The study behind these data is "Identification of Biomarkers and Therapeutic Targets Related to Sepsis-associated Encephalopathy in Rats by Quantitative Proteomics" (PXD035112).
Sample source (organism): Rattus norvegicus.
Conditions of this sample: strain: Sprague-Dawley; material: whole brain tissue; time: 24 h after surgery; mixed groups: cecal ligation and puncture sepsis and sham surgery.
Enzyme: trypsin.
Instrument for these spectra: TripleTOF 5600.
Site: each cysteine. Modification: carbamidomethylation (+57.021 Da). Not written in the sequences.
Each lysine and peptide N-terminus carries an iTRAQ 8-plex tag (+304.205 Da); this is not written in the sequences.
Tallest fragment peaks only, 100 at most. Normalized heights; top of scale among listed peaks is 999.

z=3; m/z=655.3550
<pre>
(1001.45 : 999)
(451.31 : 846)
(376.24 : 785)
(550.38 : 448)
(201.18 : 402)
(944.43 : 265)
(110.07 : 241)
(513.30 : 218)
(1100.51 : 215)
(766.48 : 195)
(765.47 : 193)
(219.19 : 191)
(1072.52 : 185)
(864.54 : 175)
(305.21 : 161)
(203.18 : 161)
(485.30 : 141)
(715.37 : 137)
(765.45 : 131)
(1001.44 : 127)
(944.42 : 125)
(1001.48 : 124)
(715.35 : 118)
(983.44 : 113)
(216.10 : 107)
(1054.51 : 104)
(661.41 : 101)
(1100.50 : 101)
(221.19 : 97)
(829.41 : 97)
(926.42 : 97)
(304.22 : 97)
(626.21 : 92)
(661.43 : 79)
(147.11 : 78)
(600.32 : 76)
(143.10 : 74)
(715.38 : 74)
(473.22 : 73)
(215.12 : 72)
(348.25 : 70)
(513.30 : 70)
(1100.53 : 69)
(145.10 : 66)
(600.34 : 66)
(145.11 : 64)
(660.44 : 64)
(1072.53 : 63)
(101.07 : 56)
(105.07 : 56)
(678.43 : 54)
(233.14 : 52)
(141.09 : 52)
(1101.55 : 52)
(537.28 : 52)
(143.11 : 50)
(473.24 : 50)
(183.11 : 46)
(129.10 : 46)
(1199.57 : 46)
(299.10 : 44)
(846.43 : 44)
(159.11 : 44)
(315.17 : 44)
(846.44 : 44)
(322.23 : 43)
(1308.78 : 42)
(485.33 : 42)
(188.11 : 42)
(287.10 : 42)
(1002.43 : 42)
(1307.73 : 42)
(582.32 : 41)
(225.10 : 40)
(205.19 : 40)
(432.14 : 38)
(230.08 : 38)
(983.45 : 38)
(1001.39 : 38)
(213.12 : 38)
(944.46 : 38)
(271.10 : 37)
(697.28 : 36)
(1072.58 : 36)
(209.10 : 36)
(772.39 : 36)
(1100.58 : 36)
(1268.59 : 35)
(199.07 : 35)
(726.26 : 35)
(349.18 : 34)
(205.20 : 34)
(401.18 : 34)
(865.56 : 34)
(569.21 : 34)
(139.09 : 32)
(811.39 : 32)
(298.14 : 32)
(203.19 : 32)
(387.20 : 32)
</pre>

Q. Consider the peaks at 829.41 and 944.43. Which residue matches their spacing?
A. Measured gap 115.02 versus residue mass 115.03: a match to aspartate (D).

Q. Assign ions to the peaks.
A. 101.07 immonium Q; 110.07 immonium H; 216.10 internal-SQ; 225.10 internal-HS; 287.10 internal-GGDG; 305.21 intact tag; 348.25 a1; 349.18 b4-H2O^2; 376.24 b1; 451.31 y1; 485.30 a2; 513.30 b2; 550.38 y2; 582.32 b3-H2O; 600.34 b3; 661.41 y3-NH3; 678.43 y3; 715.37 b4; 765.47 y4; 772.39 b5; 811.39 b6-H2O; 829.41 b6; 864.54 y5; 926.42 b7-H2O; 944.43 b7; 983.45 b8-H2O; 1001.45 b8; 1072.52 a9; 1100.53 b9; 1199.57 b10; 1268.59 b11-H2O

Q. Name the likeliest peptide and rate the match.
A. AHSDGGDGVVSQVK
Certainty: 0.99